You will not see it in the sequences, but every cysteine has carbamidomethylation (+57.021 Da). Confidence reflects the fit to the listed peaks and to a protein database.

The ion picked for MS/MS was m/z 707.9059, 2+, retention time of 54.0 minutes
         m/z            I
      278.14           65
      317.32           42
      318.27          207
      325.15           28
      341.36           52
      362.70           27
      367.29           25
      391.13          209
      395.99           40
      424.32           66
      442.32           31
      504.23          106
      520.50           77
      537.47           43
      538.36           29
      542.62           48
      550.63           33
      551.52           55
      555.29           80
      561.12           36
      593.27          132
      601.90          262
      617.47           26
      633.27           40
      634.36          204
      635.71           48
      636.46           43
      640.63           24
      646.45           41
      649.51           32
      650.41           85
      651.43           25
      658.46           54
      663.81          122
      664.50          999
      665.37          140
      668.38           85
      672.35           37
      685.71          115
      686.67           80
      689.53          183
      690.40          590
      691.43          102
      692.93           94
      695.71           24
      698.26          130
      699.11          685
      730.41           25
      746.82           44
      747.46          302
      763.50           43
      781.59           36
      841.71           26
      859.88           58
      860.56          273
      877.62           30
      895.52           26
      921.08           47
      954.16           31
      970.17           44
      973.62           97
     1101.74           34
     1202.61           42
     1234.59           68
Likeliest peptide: VLTQLLLNSDHR[+6.0201]
ID confidence: high
Formula: C55[13C]6H105N19O19 | Intensity explained: 40% | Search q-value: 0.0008 | Protein: Protein odr-4 homolog (Odr4, Q4PJX1) | Position in protein: 255-266 | Organism: Mus musculus | Precursor neutral mass: 1413.797 Da | Order not shown by the fragments: S9-D10
Ion assignments: 318.27 y2+, 634.36 y5+, 747.46 y6+, 860.56 y7+, 973.62 y8+, 1101.74 y9+, 551.52 y9++, 601.90 y10++, 658.46 y11++, 442.32 b4+, 555.29 b5+, 668.38 b6+, 781.59 b7+, 895.52 b8+, 1234.59 b11+, 730.41 y6-NH3+, 424.32 b4-H2O+, 537.47 b5-H2O+, 650.41 b6-H2O+, 763.50 b7-H2O+, 877.62 b8-H2O+, 699.11 precursor-H2O++

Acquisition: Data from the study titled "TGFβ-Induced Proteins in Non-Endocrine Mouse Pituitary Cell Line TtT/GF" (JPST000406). The biological material was derived from Mus musculus. Recorded for this sample: strain: TtT/GF; material: cultured cells; silac mix: vehicle (light) and TGFβ (heavy); fraction: fraction 16. Protease used: trypsin. Acquisition instrument: LTQ Orbitrap. Fragment m/z values are accurate only to about 0.5.